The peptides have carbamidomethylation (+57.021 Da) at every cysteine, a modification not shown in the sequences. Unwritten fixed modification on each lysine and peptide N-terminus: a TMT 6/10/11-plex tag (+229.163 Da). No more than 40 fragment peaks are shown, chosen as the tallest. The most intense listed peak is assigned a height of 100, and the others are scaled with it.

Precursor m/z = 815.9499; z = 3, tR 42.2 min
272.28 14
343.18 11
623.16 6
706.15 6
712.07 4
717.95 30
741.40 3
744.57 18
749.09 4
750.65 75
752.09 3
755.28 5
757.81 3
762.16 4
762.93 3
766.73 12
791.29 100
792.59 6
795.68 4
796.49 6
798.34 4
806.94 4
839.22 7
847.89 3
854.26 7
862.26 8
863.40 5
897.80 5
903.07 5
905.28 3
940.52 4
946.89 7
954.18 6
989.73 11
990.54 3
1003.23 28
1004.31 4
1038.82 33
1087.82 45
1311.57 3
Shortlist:
1) M[Oxidation]NEEIS[Phospho]S[Phospho]DS[Phospho]ESES[Phospho]LAPR (probable, 85%)
Elemental formula: C82[13C]4H145N22[15N]O49P4S
Calculated mass: 2444.8337 Da
Precursor error: -2.4 ppm
Share of listed intensity explained: 33%
Backbone bonds with an ion: 7 of 16
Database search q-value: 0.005
Species: Homo sapiens
Measured neutral mass: 2444.828 Da
Order not shown by the fragments: M1-E4, S6-E10, S13-L14, P16-R17
Peak identities:
  343.18 y(3) +APR
  623.16 y(5) +S[Phospho]L
  752.09 y(6) +E
  839.22 y(7) +S
  792.59 y(12)²⁺
  749.09 b(4)
  862.26 b(5) +I
  847.89 b(11)²⁺
  1087.82 b(15)²⁺
  741.40 y(7)-H3PO4
  755.28 b(10)-H3PO4²⁺
  946.89 b(13)-H3PO4²⁺
  1003.23 b(14)-H3PO4²⁺
  1038.82 b(15)-H3PO4²⁺

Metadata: Sample species: Homo sapiens. Conditions of this sample: strain: HEK293T; material: cells; extract: phosphopeptide enrichment (Fe-NTA); fraction: 1. The sample was digested using trypsin. The peptide ions were fragmented by CID; the mass spectrometer was Orbitrap Fusion Lumos. The fragment scans are low resolution (about ±0.5 m/z).